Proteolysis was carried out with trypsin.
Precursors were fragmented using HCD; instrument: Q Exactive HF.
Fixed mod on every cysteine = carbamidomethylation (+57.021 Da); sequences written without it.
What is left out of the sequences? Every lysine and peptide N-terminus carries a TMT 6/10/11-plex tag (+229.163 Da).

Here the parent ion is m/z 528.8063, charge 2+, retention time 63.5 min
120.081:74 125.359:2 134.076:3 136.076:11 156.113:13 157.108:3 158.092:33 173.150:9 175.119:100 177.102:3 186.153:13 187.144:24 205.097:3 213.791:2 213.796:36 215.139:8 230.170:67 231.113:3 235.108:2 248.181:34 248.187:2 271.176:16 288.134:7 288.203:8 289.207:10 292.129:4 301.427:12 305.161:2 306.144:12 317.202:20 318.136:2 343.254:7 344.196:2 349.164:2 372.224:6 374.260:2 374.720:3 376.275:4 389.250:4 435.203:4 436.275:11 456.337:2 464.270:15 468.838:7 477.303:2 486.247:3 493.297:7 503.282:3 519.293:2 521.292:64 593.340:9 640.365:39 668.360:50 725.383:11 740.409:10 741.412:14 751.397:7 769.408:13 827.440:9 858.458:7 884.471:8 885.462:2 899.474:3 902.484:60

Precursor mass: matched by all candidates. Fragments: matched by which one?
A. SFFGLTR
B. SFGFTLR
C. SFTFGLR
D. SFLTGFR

B. Ion matches (b and y): 7 for A, 10 for B, 7 for C and 5 for D.

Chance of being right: 0.99
Peak annotations: 120.081 [Imm-F], 157.108 [y1-H2O], 158.092 [y1-NH3], 175.119 [y1], 177.102 [int FG-CO], 187.144 [int TL-CO], 205.097 [int FG], 215.139 [int TL], 230.170 [cleaved tag], 271.176 [y2-NH3], 288.134 [int GFT-H2O], 288.203 [y2], 289.207 [a1], 306.144 [int GFT], 317.202 [b1], 372.224 [y3-NH3], 389.250 [y3], 436.275 [a2], 464.270 [b2], 493.297 [a3], 503.282 [b3-H2O], 519.293 [y4-NH3], 521.292 [b3], 593.340 [y5], 640.365 [a4], 668.360 [b4], 740.409 [y6], 741.412 [a5], 751.397 [b5-H2O], 769.408 [b5]